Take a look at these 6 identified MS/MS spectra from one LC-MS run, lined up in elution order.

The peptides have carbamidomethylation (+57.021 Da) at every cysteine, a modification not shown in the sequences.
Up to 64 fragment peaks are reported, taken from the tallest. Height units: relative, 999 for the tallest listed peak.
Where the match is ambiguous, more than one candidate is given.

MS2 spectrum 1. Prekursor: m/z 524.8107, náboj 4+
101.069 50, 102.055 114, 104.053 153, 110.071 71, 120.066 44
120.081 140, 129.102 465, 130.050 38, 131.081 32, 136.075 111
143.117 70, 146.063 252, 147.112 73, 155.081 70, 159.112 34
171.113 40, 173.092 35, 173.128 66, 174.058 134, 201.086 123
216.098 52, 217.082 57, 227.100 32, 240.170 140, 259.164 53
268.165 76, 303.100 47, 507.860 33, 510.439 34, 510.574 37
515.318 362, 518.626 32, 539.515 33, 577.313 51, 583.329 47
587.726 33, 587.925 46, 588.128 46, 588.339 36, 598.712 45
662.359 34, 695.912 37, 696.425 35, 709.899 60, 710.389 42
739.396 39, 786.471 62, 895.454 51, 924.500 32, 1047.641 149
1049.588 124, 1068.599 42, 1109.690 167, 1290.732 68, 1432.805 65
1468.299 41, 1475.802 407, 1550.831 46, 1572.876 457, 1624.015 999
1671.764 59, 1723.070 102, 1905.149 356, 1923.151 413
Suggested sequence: [Acetyl]-MEAVPEKKKKVATVPGTLK
How sure: probable, 90%
Also possible: none
Precursor mass error: +3.0 ppm; Explained intensity: 55%; Source protein: Large ribosomal subunit protein uL30 (Rpl7, P14148); Organism: Mus musculus; Measured neutral mass: 2095.214 Da; Order not fixed by the main ion series: P5-V11, A12-V14, P15-L18
Peak annotations: immonium E 102.055, immonium M 104.053, y1-H2O 129.102, int AV-CO 143.117, a1 146.063, y1 147.112, int PG 155.081, int AV 171.113, int AT 173.092, b1 174.058, int EA 201.086, int PE 227.100, int AVP 268.165, b2 303.100, y5 515.318, y17³⁺ 598.712, y8 786.471, y15 1624.015, y16 1723.070, y18-H2O 1905.149, y18 1923.151

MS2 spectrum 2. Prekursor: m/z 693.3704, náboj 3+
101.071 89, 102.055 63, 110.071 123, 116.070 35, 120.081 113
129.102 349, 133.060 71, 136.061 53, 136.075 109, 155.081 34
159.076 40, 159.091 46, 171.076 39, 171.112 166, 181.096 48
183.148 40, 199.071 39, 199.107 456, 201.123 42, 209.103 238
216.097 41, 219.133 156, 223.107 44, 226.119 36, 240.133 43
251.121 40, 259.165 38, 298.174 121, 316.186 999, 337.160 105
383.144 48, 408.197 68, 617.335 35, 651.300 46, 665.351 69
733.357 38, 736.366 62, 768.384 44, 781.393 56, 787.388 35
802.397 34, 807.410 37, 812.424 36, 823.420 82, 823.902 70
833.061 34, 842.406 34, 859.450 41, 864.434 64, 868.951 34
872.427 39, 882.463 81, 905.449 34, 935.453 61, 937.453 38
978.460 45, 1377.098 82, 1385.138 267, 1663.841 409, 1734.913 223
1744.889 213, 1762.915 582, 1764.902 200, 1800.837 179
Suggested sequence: AHQAKEAAQKAVNSATGVPTV
How sure: confident, 99%
Also possible: none
Precursor mass error: -1.1 ppm; Explained intensity: 62%; Source protein: Polyadenylate-binding protein 1 (Pabpc1, P29341); Organism: Mus musculus; Measured neutral mass: 2077.089 Da; Order not fixed by the main ion series: A1-H2, K5-A7, Q9-V12, N13-G17, T20-V21
Peak annotations: immonium Q 101.071, immonium E 102.055, immonium H 110.071, int SA 159.076, int AV 171.112, int PT-H2O 181.096, int PT 199.107, y2-H2O 201.123, b2 209.103, y2 219.133, y3-H2O 298.174, y3 316.186, b3 337.160, b4 408.197, b12²⁺ 617.335, b13-H2O²⁺ 665.351, b7 736.366, b8 807.410, b17-H2O²⁺ 823.420, b17-NH3²⁺ 823.902, b17 1663.841, a18 1734.913, b18-H2O 1744.889, b18 1762.915

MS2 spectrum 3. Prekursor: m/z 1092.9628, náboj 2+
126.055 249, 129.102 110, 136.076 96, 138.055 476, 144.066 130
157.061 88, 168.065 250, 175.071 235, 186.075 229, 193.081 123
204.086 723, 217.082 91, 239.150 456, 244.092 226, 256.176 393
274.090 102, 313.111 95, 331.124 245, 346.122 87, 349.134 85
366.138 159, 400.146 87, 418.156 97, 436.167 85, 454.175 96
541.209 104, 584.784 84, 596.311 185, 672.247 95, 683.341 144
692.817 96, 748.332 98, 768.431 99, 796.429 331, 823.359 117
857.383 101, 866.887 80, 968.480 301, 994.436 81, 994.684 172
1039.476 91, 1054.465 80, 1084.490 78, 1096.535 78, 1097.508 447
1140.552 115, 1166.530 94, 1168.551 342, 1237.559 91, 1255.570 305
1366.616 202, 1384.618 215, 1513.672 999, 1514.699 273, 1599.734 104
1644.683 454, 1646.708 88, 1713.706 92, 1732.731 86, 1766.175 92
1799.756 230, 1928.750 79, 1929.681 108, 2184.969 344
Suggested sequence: VRPQDSIGDEASEEMSSSSSS
How sure: confident, 99%
Also possible: none
Precursor mass error: -0.6 ppm; Explained intensity: 58%; Source protein: Seminal vesicle secretory protein 4 (Svs4, P18419); Organism: Mus musculus; Measured neutral mass: 2183.911 Da; Order not fixed by the main ion series: V1-R2, P3-D5, G8-D9
Peak annotations: y2-H2O 175.071, y2 193.081, int SE 217.082, b2-NH3 239.150, int QD 244.092, b2 256.176, int QDS-H2O 313.111, int QDS 331.124, int SEE 346.122, y4-H2O 349.134, y5-H2O 436.167, y5 454.175, y6 541.209, b11²⁺ 584.784, b5 596.311, y7 672.247, b6 683.341, b13²⁺ 692.817, b14-H2O²⁺ 748.332, a7 768.431, b7 796.429, b16-H2O²⁺ 857.383, b9 968.480, b10 1097.508, a11 1140.552, b11 1168.551, b12-H2O 1237.559, b12 1255.570, b13-H2O 1366.616, b13 1384.618, b14 1513.672, b15 1644.683, b16-H2O 1713.706

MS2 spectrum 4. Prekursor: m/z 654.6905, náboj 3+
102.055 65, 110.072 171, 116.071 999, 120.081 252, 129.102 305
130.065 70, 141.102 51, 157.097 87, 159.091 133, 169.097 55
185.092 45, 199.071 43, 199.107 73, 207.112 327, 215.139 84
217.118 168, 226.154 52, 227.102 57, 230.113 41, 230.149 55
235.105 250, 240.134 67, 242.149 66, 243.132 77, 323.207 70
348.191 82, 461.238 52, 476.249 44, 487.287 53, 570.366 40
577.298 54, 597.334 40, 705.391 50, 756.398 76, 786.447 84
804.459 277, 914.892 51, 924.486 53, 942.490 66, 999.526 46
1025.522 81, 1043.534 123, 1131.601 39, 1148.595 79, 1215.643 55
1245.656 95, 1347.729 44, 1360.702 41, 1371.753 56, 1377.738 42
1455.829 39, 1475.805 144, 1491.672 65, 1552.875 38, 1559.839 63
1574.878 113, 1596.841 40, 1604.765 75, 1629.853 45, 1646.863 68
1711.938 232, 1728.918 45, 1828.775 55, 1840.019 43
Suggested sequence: SFLQTKVPETTQKASVTP
How sure: confident, 99%
Also possible: none
Precursor mass error: +1.4 ppm; Explained intensity: 53%; Source protein: GTP:AMP phosphotransferase AK3, mitochondrial (Ak3, Q9WTP7); Organism: Mus musculus; Measured neutral mass: 1961.050 Da; Order not fixed by the main ion series: S1-F2, P8-T10, T11-Q12, K13-A14
Peak annotations: immonium E 102.055, y1 116.071, immonium F 120.081, y2-H2O 199.107, a2 207.112, y2 217.118, int PE 227.102, int QT 230.113, int TK 230.149, b2 235.105, int LQ 242.149, b3 348.191, b4 476.249, b5 577.298, b6 705.391, b7-H2O 786.447, b7 804.459, y10-H2O 1043.534, b10 1131.601, b12 1360.702, b14 1559.839, y15-H2O 1596.841, b15-NH3 1629.853, b15 1646.863, b16-NH3 1728.918

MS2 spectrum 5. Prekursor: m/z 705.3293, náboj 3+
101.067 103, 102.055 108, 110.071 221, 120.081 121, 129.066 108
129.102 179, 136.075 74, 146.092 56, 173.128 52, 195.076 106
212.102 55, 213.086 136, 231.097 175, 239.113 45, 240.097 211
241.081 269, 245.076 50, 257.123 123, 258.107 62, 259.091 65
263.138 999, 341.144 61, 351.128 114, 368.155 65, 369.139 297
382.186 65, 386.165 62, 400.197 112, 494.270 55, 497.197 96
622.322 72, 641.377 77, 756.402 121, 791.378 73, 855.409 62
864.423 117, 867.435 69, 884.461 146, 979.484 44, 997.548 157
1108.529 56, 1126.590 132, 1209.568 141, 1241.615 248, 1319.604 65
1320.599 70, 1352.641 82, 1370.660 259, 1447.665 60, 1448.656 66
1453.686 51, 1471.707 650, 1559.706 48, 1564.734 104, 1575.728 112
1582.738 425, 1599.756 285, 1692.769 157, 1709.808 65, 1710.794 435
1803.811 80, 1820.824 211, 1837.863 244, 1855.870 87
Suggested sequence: EEQQQTEDELQDKIHPF
How sure: confident, 99%
Also possible: none
Precursor mass error: +2.9 ppm; Explained intensity: 75%; Source protein: Beta-casein (CSN2, P02666); Organism: Bos taurus; Measured neutral mass: 2112.966 Da; Order not fixed by the main ion series: K13-I14, P16-F17
Peak annotations: a1 102.055, immonium H 110.071, immonium F 120.081, a2 231.097, int EQ-H2O 240.097, b2-H2O 241.081, int ED 245.076, int QQ 257.123, int EQ 258.107, b2 259.091, y2 263.138, int EQQ-H2O 368.155, b3-H2O 369.139, y3-H2O 382.186, int EQQ 386.165, y3 400.197, int DKIH 494.270, b4-H2O 497.197, y5 641.377, y6 756.402, y13-H2O²⁺ 791.378, y14-H2O²⁺ 855.409, y14²⁺ 864.423, y7-NH3 867.435, y7 884.461, y8 997.548, y9 1126.590, y10 1241.615, y11-H2O 1352.641, y11 1370.660, y12-H2O 1453.686, y12 1471.707, y13-NH3 1582.738, y13 1599.756, y14-H2O 1709.808, y14-NH3 1710.794, y15-H2O 1837.863, y15 1855.870

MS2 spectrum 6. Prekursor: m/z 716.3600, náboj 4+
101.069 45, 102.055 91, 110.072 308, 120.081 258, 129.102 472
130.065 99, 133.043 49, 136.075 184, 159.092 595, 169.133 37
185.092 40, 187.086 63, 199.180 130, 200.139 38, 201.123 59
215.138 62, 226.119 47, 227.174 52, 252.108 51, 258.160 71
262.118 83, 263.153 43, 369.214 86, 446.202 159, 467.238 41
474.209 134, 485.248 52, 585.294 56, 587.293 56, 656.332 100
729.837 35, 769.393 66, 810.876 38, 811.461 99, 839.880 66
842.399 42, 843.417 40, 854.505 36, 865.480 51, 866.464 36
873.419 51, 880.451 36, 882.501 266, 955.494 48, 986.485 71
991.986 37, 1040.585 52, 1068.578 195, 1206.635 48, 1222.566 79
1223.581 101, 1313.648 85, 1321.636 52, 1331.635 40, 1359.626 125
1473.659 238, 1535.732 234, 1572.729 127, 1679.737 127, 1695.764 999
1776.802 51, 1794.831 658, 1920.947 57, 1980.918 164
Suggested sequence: LLKNINDAWVCTNDMFRLALHNFG
How sure: probable, 90%
Also possible: none
Precursor mass error: +0.1 ppm; Explained intensity: 57%; Measured neutral mass: 2861.411 Da; Order not fixed by the main ion series: K3-D7, T12-A19, H21-G24
Peak annotations: immonium H 110.072, immonium F 120.081, immonium C(cam) 133.043, immonium W 159.092, b3-H2O²⁺ 169.133, a2 199.180, b2 227.174, int HN 252.108, int NF 262.118, y4 474.209, y5 587.293, b7 811.461, y14-NH3²⁺ 839.880, a8 854.505, b8-NH3 865.480, b8 882.501, a9 1040.585, b9 1068.578, y13 1535.732, y14 1695.764, y15 1794.831, y16 1980.918

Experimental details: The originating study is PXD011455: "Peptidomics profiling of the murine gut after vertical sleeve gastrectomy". The sample under study is from Mus musculus. Sample details: extract: 80% acetonitrile supernatant, HLB solid phase extraction, reduced and alkylated peptides. There was no protease digestion in this experiment. The instrument in this experiment was Q Exactive.